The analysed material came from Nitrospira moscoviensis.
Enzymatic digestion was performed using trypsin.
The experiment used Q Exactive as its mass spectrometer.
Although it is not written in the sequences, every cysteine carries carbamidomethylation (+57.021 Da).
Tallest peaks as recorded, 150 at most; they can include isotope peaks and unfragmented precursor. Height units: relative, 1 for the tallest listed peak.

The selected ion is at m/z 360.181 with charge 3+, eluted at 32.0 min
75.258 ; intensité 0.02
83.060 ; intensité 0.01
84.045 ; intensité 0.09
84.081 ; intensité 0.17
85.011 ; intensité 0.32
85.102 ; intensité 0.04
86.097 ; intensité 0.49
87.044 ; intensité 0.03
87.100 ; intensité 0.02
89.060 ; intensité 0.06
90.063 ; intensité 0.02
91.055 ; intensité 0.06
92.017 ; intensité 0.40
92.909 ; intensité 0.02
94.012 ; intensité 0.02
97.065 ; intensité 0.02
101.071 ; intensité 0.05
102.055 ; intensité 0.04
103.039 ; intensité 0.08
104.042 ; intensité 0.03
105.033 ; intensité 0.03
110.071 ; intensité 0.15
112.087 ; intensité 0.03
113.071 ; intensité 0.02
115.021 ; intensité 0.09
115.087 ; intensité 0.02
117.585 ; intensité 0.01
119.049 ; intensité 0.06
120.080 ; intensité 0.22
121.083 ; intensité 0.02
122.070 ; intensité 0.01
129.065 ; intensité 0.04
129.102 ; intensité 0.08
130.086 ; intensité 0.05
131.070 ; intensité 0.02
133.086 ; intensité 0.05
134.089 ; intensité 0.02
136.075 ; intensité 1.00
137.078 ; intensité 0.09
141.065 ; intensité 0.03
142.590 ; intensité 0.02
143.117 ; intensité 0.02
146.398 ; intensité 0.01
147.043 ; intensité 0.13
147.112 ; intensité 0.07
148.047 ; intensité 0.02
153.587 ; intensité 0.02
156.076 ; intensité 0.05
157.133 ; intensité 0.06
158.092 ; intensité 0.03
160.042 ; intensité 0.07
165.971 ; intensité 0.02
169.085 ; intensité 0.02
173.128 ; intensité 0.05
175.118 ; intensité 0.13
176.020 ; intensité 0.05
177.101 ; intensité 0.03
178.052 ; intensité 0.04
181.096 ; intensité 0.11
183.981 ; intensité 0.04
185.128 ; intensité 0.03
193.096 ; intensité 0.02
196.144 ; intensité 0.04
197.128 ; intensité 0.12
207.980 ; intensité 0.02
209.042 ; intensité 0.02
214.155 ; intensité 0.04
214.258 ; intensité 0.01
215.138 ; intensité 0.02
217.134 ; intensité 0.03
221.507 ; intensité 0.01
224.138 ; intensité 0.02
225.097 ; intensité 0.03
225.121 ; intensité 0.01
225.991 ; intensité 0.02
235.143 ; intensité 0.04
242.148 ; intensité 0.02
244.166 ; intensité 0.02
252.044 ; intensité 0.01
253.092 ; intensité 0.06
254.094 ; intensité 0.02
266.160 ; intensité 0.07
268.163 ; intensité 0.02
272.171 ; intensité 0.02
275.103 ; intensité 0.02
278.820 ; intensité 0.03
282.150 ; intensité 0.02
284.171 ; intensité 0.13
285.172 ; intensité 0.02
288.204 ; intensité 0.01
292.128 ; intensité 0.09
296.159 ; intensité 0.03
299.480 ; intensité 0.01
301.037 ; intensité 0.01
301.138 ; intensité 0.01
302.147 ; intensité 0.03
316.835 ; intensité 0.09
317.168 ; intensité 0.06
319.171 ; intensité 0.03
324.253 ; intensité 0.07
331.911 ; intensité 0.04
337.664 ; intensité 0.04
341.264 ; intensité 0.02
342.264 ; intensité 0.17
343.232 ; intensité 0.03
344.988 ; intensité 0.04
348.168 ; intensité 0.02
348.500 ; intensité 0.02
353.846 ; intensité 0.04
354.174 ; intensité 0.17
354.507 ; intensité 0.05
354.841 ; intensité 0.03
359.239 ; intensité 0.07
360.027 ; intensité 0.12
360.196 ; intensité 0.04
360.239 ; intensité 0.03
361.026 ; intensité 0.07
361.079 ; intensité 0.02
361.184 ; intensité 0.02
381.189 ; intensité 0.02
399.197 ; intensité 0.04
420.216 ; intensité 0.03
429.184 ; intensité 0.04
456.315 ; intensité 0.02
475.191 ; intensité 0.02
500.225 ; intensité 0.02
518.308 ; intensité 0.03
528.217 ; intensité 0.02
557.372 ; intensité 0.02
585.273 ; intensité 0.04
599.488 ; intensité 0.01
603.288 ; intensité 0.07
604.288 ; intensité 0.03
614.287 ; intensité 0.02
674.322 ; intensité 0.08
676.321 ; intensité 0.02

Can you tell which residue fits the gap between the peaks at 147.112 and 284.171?
The spacing comes out at 137.059. That corresponds to histidine (H), residue mass 137.059.

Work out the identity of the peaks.
147.112,y1+ +K
284.171,y2+ +H
142.590,y2++
399.197,y3+ +D
603.288,y5+ +GF
302.147,y5++
674.322,y6+ +A
337.664,y6++
292.128,b2+ +YQ
129.102,y1-H2O+
130.086,y1-NH3+
266.160,y2-H2O+
381.189,y3-H2O+
585.273,y5-H2O+
275.103,b2-NH3+
354.174,parent-H2O+++
242.148,internal LAG
84.045,immonium Q-NH3
84.081,immonium K-NH3
86.097,immonium L/I
101.071,immonium Q
110.071,immonium H
120.080,immonium F
136.075,immonium Y
87.100,immonium L/I isotope
121.083,immonium F isotope
137.078,immonium Y isotope
285.172,y2+ isotope
354.507,parent-H2O+++ isotope
354.841,parent-H2O+++ 2nd isotope
604.288,y5+ isotope

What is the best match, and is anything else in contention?
YQLAGFDHK
Probability: 99%

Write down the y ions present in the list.
y1, y2, y3, y5 and y6.

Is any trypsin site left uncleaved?
It has none.